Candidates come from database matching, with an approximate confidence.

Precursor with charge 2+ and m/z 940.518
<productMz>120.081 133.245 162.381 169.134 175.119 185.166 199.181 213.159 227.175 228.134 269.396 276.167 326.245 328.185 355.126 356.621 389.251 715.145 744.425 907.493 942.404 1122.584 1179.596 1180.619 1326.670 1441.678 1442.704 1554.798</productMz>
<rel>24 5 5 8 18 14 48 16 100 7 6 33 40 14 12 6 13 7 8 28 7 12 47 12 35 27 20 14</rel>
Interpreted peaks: 175.119: y1 +R; 276.167: y2 +T; 389.251: y3 +I; 744.425: y6 +NQL; 907.493: y7 +Y; 1122.584: y9 +SQ; 1179.596: y10 +G; 1326.670: y11 +F; 1441.678: y12 +D; 1554.798: y13 +L; 227.175: b2 +IL; 326.245: b3 +V; 199.181: a2; 185.166: internal LV-28; 213.159: internal LV; 328.185: internal VLD; 120.081: immonium F
Leading candidate: ILVLDFGSQYNQLITR, probability 0.99
Formula: C86H138N22O25; Monoisotopic mass: 1879.0203 Da; Explained intensity: 84%; Backbone bonds with an ion: 11 of 15; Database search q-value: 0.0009; Measured neutral mass: 1879.021 Da

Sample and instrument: The sample derives from Bacillus subtilis subsp. subtilis str. 168. Sample conditions: strain: 168. The peptides come from proteins digested with trypsin. Data acquired on Q Exactive.